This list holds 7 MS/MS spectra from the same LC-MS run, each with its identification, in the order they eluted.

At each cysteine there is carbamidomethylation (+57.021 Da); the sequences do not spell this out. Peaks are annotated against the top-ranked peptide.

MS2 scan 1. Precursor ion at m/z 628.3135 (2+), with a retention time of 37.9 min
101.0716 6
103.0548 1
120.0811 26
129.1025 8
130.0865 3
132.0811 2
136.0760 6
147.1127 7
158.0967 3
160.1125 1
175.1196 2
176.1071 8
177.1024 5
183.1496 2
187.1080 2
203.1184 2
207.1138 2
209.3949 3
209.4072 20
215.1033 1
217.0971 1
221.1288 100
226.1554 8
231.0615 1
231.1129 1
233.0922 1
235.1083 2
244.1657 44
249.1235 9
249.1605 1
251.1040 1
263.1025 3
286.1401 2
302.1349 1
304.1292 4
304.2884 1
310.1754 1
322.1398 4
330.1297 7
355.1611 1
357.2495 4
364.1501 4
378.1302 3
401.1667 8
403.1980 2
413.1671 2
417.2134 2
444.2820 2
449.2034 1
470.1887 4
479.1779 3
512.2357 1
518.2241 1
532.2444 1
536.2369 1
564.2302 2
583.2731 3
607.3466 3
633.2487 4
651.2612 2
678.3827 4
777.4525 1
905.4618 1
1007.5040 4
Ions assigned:
  147.1127 y1 +K
  244.1657 y2 +P
  357.2495 y3 +I
  444.2820 y4 +S
  607.3466 y5 +Y
  678.3827 y6 +A
  777.4525 y7 +V
  1007.5040 y9 +DD
  249.1235 b2 +TF
  364.1501 b3 +D
  479.1779 b4 +D
  129.1025 y1-H2O
  130.0865 y1-NH3
  226.1554 y2-H2O
  231.1129 b2-H2O
  221.1288 a2
  187.1080 internal DV-CO
  207.1138 internal AY-CO
  215.1033 internal DV
  231.0615 internal DD
  233.0922 internal YS-H2O
  235.1083 internal AY
  251.1040 internal YS
  263.1025 internal FD
  286.1401 internal DVA
  304.1292 internal AYS-H2O
  322.1398 internal AYS
  330.1297 internal DDV
  378.1302 internal FDD
  401.1667 internal DDVA
  449.2034 internal DVAY
  120.0811 Imm-F
  136.0760 Imm-Y
Putative peptide: TFDDVAYSIPK
Estimated confidence: secure, 99%
Alternatives: none found

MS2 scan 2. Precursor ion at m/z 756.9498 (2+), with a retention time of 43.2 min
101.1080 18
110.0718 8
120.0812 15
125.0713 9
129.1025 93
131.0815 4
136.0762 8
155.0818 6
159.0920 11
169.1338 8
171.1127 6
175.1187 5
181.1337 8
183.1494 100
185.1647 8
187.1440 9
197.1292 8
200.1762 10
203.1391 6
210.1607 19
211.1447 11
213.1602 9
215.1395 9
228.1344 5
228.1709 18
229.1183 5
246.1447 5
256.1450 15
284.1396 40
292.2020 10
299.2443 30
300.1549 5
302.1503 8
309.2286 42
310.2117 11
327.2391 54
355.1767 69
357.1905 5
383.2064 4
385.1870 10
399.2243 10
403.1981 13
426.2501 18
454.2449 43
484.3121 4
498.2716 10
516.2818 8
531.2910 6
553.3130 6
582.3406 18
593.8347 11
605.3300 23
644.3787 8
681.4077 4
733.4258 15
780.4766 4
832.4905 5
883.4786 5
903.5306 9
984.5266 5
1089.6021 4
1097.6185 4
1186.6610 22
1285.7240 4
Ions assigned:
  203.1391 y2 +IA
  605.3300 y6
  733.4258 y7 +K
  832.4905 y8 +V
  903.5306 y9 +A
  1089.6021 y10 +W
  1186.6610 y11 +P
  593.8347 y11²⁺
  1285.7240 y12 +V
  228.1709 b2 +KV
  327.2391 b3 +V
  681.4077 b6 +PWA
  780.4766 b7 +V
  210.1607 b2-H2O
  211.1447 b2-NH3
  309.2286 b3-H2O
  310.2117 b3-NH3
  101.1080 a1
  200.1762 a2
  299.2443 a3
  302.1503 internal PGF
  355.1767 internal PWA
  357.1905 internal WAV
  383.2064 internal VPW
  403.1981 internal PGFT
  454.2449 internal VPWA
  516.2818 internal PGFTI
  582.3406 internal PWAVK
  120.0812 Imm-F
  159.0920 Imm-W
Putative peptide: KVVPWAVKPGFTIA
Estimated confidence: secure, 99%
Alternatives: none found

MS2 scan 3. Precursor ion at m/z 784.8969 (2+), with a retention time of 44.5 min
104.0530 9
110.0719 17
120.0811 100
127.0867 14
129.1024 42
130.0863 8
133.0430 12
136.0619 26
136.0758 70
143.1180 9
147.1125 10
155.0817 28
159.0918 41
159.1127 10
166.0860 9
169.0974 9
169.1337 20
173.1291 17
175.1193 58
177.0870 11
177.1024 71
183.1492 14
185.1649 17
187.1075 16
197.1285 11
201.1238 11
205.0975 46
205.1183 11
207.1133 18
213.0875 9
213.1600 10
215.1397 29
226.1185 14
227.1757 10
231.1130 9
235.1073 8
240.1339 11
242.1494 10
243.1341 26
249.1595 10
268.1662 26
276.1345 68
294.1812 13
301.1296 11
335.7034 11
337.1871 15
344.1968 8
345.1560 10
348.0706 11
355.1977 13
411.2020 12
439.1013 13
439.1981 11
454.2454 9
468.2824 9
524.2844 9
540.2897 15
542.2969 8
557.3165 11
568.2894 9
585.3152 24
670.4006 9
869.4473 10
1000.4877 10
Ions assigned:
  175.1193 y1 +R
  557.3165 y4 +PRE
  670.4006 y5 +L
  205.0975 b2 +GF
  276.1345 b3 +A
  439.1981 b4 +Y
  540.2897 y4-NH3
  869.4473 y7-NH3
  1000.4877 y8-NH3
  177.1024 a2
  411.2020 a4
  104.0530 Imm-M
  120.0811 Imm-F
  136.0758 Imm-Y
Putative peptide: GFAYLMSELPRER
Estimated confidence: secure, 99%
Alternatives: none found

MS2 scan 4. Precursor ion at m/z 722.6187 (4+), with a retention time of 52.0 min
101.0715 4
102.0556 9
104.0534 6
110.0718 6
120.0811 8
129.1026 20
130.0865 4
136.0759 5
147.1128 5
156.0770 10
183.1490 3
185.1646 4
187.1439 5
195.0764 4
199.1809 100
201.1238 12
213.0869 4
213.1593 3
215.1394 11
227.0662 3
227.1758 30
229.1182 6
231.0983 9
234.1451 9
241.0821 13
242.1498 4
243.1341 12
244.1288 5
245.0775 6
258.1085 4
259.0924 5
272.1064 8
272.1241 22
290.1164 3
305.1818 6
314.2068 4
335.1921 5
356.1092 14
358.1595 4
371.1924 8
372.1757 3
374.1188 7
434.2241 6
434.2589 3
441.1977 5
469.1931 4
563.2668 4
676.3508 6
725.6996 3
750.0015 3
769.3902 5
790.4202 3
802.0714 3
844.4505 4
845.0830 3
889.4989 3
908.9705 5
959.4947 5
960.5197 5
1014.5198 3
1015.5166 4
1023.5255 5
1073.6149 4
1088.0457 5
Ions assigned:
  147.1128 y1 +K
  234.1451 y2 +S
  305.1818 y3 +A
  434.2241 y4 +E
  563.2668 y5 +E
  676.3508 y6 +L
  844.4505 y15²⁺
  908.9705 y16²⁺ +E
  959.4947 y17²⁺ +T
  1023.5255 y18²⁺ +Q
  1088.0457 y19²⁺ +E
  725.6996 y19³⁺
  227.1758 b2 +LI
  129.1026 y1-H2O
  130.0865 y1-NH3
  1014.5198 y18-H2O²⁺
  199.1809 a2
  356.1092 internal EED-H2O
  358.1595 internal EDL
  371.1924 internal LEQ
  372.1757 internal IEE
  374.1188 internal EED
  101.0715 Imm-Q
  102.0556 Imm-E
Putative peptide: LIEEDLEQTEGRLQEATQKLEEASK
Estimated confidence: secure, 99%
Alternatives: none found

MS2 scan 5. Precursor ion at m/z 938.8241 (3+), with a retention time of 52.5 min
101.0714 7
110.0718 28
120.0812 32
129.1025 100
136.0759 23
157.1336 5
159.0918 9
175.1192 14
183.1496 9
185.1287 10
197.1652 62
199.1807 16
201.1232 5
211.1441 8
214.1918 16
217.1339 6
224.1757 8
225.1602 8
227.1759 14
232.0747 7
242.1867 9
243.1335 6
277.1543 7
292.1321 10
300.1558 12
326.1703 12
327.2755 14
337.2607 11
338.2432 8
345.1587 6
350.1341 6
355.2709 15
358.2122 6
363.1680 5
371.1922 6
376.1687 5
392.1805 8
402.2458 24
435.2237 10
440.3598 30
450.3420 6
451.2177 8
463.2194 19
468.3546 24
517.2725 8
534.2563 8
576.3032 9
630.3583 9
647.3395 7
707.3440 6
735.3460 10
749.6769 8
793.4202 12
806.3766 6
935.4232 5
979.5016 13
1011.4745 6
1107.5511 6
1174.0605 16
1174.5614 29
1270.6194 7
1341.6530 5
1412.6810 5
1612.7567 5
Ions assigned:
  175.1192 y1 +R
  402.2458 y3 +NI
  517.2725 y4 +D
  630.3583 y5 +L
  793.4202 y6 +Y
  979.5016 y7 +W
  1107.5511 y8 +Q
  1270.6194 y9 +Y
  1341.6530 y10 +A
  1412.6810 y11 +A
  1612.7567 y13 +AE
  1011.4745 y17²⁺
  1174.0605 y20²⁺ +PLD
  242.1867 b2 +KI
  355.2709 b3 +L
  468.3546 b4 +I
  224.1757 b2-H2O
  225.1602 b2-NH3
  337.2607 b3-H2O
  338.2432 b3-NH3
  450.3420 b4-H2O
  214.1918 a2
  327.2755 a3
  440.3598 a4
  326.1703 internal PLD
  363.1680 internal AYQ
  392.1805 internal YLD
  101.0714 Imm-Q
  110.0718 Imm-H
  136.0759 Imm-Y
  159.0918 Imm-W
  1174.5614 y20²⁺ isotope
Putative peptide: KILIPLDGSQHAEAAYQWYLDNIR
Estimated confidence: secure, 99%
Alternatives: none found

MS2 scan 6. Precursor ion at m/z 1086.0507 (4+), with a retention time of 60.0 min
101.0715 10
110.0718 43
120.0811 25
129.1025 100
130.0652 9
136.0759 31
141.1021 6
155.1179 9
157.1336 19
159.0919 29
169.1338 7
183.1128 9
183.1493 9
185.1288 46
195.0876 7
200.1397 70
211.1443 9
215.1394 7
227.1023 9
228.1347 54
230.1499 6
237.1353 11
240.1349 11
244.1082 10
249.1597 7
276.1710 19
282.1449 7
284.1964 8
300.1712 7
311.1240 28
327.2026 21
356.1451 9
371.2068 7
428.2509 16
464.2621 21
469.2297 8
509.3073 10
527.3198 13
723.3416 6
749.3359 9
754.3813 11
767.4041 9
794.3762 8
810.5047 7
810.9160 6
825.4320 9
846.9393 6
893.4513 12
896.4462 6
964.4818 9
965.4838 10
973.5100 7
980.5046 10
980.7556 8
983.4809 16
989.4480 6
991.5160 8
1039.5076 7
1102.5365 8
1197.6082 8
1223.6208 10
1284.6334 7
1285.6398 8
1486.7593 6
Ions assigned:
  311.1240 y2 +YE
  989.4480 y8
  1102.5365 y9 +L
  228.1347 b2 +NI
  327.2026 b3 +V
  464.2621 b4 +H
  723.3416 b7 +GSD
  794.3762 b8 +A
  893.4513 b9 +V
  964.4818 b10 +A
  754.3813 b15²⁺
  810.9160 b16²⁺ +I
  200.1397 a2
  157.1336 internal IA-CO
  185.1288 internal IA
  195.0876 internal HG
  227.1023 internal PE
  237.1353 internal VH
  244.1082 internal GW
  276.1710 internal FK
  300.1712 internal LW
  356.1451 internal PEE
  371.2068 internal ALW
  469.2297 internal PEEL
  101.0715 Imm-Q
  110.0718 Imm-H
  120.0811 Imm-F
  136.0759 Imm-Y
  159.0919 Imm-W
  965.4838 b10 isotope
Putative peptide: NIVHGSDAVASAQKEIALWFKPEELVDYKLANHGWIYE
Estimated confidence: probable, 90%
Alternatives: none found

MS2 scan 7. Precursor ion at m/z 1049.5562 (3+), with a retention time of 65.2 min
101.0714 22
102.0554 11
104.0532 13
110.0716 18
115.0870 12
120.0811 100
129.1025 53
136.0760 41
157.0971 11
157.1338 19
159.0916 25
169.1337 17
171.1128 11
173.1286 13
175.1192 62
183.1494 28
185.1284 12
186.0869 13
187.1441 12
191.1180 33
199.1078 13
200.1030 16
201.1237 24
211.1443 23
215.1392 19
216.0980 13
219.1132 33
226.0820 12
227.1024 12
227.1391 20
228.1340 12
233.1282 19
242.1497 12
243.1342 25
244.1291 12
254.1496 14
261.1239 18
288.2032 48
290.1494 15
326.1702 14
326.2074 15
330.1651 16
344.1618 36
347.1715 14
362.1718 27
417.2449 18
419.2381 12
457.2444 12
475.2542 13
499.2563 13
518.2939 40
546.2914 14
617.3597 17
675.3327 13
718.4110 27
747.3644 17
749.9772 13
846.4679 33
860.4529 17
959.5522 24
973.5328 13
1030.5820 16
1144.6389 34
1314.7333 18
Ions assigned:
  175.1192 y1 +R
  288.2032 y2 +L
  417.2449 y3 +E
  518.2939 y4 +T
  617.3597 y5 +V
  718.4110 y6 +T
  846.4679 y7 +Q
  959.5522 y8 +I
  1030.5820 y9 +A
  1144.6389 y10 +N
  1314.7333 y12 +GL
  219.1132 b2 +AF
  290.1494 b3 +A
  747.3644 b7
  860.4529 b8 +I
  973.5328 b9 +I
  191.1180 a2
  157.1338 internal LA-CO
  171.1128 internal GL
  173.1286 internal SL-CO
  183.1494 internal IP-CO
  185.1284 internal LA
  186.0869 internal NA
  187.1441 internal TL-CO
  200.1030 internal AQ
  201.1237 internal SL
  211.1443 internal IP
  215.1392 internal TL
  216.0980 internal QS
  228.1340 internal LN
  233.1282 internal PY-CO
  242.1497 internal IQ
  243.1342 internal LE
  261.1239 internal PY
  330.1651 internal SLE
  344.1618 internal PYT-H2O
  347.1715 internal FAQ
  362.1718 internal PYT
  475.2542 internal IPYT
  546.2914 internal PYTLA
  675.3327 internal PYTLAE
  101.0714 Imm-Q
  102.0554 Imm-E
  120.0811 Imm-F
  136.0760 Imm-Y
Putative peptide: AFAQSLEIIPYTLAENAGLNAIQTVTELR
Estimated confidence: probable, 90%
Alternatives: none found

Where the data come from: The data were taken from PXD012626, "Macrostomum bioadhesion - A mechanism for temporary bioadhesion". Source species: Macrostomum lignano. The sample: strain: DV1. Digestion protease: trypsin. Mass spectrometer: Q Exactive. Fragmentation method: HCD.